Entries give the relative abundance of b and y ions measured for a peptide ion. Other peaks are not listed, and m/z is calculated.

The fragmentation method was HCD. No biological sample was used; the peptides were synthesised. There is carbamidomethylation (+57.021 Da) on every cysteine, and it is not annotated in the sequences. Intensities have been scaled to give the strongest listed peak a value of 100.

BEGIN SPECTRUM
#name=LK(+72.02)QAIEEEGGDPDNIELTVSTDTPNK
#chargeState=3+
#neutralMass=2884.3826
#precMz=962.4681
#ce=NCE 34
#mass, int [%], Annotation
962.463, 100.0, b17(2+)
762.363, 92.6, y7
358.208, 86.7, y3
1204.606, 85.5, y11
861.431, 63.2, y8
314.207, 60.7, b2
513.303, 59.3, b4
459.256, 57.8, y4
1075.563, 48.2, y10
442.266, 40.8, b3
147.113, 30.8, y1
626.387, 27.3, b5
675.331, 22.4, y6
755.430, 19.8, b6
1242.585, 19.3, b11
884.472, 17.3, b7
1317.690, 17.2, y12
1013.515, 16.2, b8
261.156, 12.7, y2
574.283, 12.1, y5
1643.812, 8.7, y15
END SPECTRUM

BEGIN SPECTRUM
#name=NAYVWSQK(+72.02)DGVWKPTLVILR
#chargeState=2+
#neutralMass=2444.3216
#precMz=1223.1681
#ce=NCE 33
#mass, int [%], Annotation
811.540, 100.0, y7
349.151, 97.9, b3
1125.714, 62.9, y9
1281.804, 58.0, y11
448.219, 36.1, b4
939.635, 35.7, y8
175.119, 33.3, y1
1396.831, 30.2, y12
1812.038, 26.7, y15
1596.947, 22.0, y13
186.087, 21.9, b2
999.562, 14.1, y16(2+)
1725.006, 13.5, y14
401.287, 13.4, y3
634.298, 10.0, b5
906.523, 8.0, y15(2+)
END SPECTRUM

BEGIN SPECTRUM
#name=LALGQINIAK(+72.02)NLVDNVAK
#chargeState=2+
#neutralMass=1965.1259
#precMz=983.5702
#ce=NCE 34
#mass, int [%], Annotation
1143.637, 100.0, y10
185.128, 91.0, b2
546.288, 72.0, y5
1370.764, 67.6, y12
1072.600, 64.9, y9
431.261, 50.5, y4
872.484, 49.8, y8
483.293, 45.3, b5
147.113, 41.8, y1
1483.848, 38.0, y13
645.357, 31.3, y6
218.150, 28.6, y2
298.213, 26.0, b3
1256.721, 25.2, y11
710.420, 25.1, b7
355.234, 20.1, b4
758.441, 19.8, y7
1611.906, 11.8, y14
317.218, 8.2, y3
END SPECTRUM

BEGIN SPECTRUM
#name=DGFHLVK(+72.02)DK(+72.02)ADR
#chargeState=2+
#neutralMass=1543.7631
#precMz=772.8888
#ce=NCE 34
#mass, int [%], Annotation
975.511, 100.0, y7
1088.595, 84.8, y8
876.442, 55.7, y6
457.183, 44.8, b4
175.119, 35.4, y1
613.330, 34.0, y9(2+)
570.267, 33.7, b5
561.299, 32.3, y4
676.326, 16.4, y5
1225.654, 16.0, y9
669.336, 13.5, b6
715.375, 11.5, y11(2+)
869.452, 6.2, b7
984.479, 6.0, b8
361.183, 5.1, y3
290.146, 4.2, y2
1184.595, 3.5, b9
686.865, 2.9, y10(2+)
1370.659, 2.7, b11
173.056, 1.0, b2
END SPECTRUM

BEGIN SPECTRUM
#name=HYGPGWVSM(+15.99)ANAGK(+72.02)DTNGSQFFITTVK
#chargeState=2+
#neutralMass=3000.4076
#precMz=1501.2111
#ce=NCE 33
#mass, int [%], Annotation
797.373, 100.0, b7
448.277, 99.2, y4
301.130, 66.3, b2
561.361, 49.9, y5
698.305, 44.8, b6
708.429, 40.2, y6
147.113, 36.6, y1
358.151, 30.6, b3
855.497, 30.0, y7
1342.700, 29.9, y12
246.181, 25.7, y2
1287.557, 25.4, b12
1216.520, 25.2, b11
1457.727, 24.8, y13
347.229, 23.1, y3
884.405, 21.5, b8
1127.609, 19.2, y10
1544.695, 15.6, b14
1102.477, 15.4, b10
1241.652, 15.3, y11
1714.865, 14.7, y15
1070.588, 14.2, y9
1031.440, 12.0, b9
1147.500, 10.7, b21(2+)
966.421, 10.6, b18(2+)
END SPECTRUM

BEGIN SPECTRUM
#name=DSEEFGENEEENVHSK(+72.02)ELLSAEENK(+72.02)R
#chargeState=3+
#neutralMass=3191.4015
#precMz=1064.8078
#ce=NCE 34
#mass, int [%], Annotation
905.432, 100.0, y7
175.119, 94.9, y1
203.066, 70.8, b2
1547.791, 58.0, y12
332.109, 55.4, b3
489.278, 48.7, y3
END SPECTRUM

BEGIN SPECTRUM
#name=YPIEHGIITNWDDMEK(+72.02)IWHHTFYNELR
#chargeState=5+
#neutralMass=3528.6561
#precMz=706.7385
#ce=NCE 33
#mass, int [%], Annotation
1079.527, 100.0, y8
858.436, 85.2, y12(2+)
922.958, 78.6, y13(2+)
1045.991, 70.8, y15(2+)
1103.505, 67.8, y16(2+)
942.468, 67.4, y7
288.203, 48.0, y2
1216.586, 43.0, y9
701.836, 42.9, y10(2+)
988.478, 41.6, y14(2+)
758.378, 41.4, y11(2+)
841.420, 39.3, y6
608.797, 38.1, y9(2+)
694.352, 36.0, y5
1402.665, 30.4, y10
1138.589, 21.8, b10
540.267, 20.1, y8(2+)
1196.544, 20.0, y17(2+)
777.865, 19.5, b13(2+)
175.119, 18.6, y1
569.798, 16.4, b10(2+)
531.289, 13.4, y4
261.123, 11.7, b2
1024.546, 11.7, b9
462.253, 9.0, b8(2+)
720.351, 8.3, b12(2+)
572.627, 6.9, y12(3+)
417.246, 6.9, y3
1515.749, 6.4, y11
697.663, 6.2, y15(3+)
659.321, 6.1, y14(3+)
662.838, 5.4, b11(2+)
736.006, 5.3, y16(3+)
1253.566, 4.7, y18(2+)
1038.480, 4.7, b24(3+)
512.777, 4.2, b9(2+)
697.330, 4.0, b6
1304.090, 3.7, y19(2+)
798.032, 3.6, y17(3+)
615.641, 3.1, y13(3+)
907.906, 3.1, b15(2+)
374.207, 2.9, b3
1554.722, 2.3, b13
836.046, 1.8, y18(3+)
1294.605, 1.6, b20(2+)
1439.695, 1.6, b12
505.921, 1.4, y11(3+)
503.250, 1.4, b4
869.729, 1.3, y19(3+)
1715.865, 1.2, y12
421.214, 1.1, y6(2+)
347.680, 0.8, y5(2+)
END SPECTRUM

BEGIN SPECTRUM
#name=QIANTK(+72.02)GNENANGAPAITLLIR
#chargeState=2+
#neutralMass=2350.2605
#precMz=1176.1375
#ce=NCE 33
#mass, int [%], Annotation
896.593, 100.0, y8
1623.881, 55.3, y16
1024.651, 39.7, y10
1323.774, 32.1, y13
1138.694, 31.0, y11
615.419, 27.7, y5
1209.731, 26.3, y12
175.119, 21.1, y1
1452.817, 19.0, y14
401.287, 13.8, y3
967.630, 13.6, y9
1566.860, 12.1, y15
288.203, 10.7, y2
1823.997, 10.4, y17
242.150, 9.7, b2
728.503, 9.0, y6
514.371, 8.5, y4
313.187, 7.1, b3
1925.045, 4.4, y18
799.540, 3.8, y7
528.278, 2.5, b5
427.230, 2.2, b4
END SPECTRUM

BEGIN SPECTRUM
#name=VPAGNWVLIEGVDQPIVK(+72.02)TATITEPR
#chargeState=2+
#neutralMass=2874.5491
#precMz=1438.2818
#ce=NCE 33
#mass, int [%], Annotation
272.172, 100.0, y2
1397.800, 74.7, y12
625.309, 73.5, b6
1525.858, 53.1, y13
1796.975, 40.9, y16
1640.885, 35.0, y14
1088.595, 34.9, y9
1926.018, 34.0, y17
724.378, 29.9, b7
888.479, 27.7, y8
837.462, 27.5, b8
439.230, 25.8, b5
787.431, 23.3, y7
502.262, 21.0, y4
716.394, 19.5, y6
1187.654, 18.7, b22(2+)
1187.663, 18.7, y10
175.119, 15.0, y1
615.346, 9.7, y5
197.128, 9.6, b2
950.546, 8.7, b9
1739.954, 8.5, y15
325.187, 6.4, b4
268.166, 6.3, b3
1079.588, 5.7, b10
1300.747, 4.9, y11
1136.610, 4.9, b11
1080.589, 4.0, b20(2+)
401.214, 3.7, y3
963.513, 2.7, y17(2+)
END SPECTRUM

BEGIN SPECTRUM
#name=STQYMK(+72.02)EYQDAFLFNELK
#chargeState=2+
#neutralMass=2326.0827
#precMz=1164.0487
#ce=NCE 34
#mass, int [%], Annotation
480.209, 100.0, b4
317.146, 96.1, b3
650.351, 86.9, y5
503.282, 76.8, y4
763.435, 76.7, y6
260.197, 70.8, y2
981.540, 49.6, y8
910.503, 49.4, y7
147.113, 49.2, y1
1096.567, 38.9, y9
1516.732, 32.9, y12
189.087, 29.6, b2
1224.626, 24.4, y10
1387.689, 21.0, y11
940.408, 17.7, b7
END SPECTRUM

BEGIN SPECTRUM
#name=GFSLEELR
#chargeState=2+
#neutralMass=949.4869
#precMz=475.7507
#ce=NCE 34
#mass, int [%], Annotation
746.404, 100.0, y6
546.288, 61.9, y4
659.372, 28.9, y5
288.203, 28.7, y2
205.097, 22.5, b2
175.119, 22.2, y1
417.246, 18.7, y3
292.129, 9.2, b3
330.190, 1.0, y5(2+)
447.240, 0.7, y7(2+)
END SPECTRUM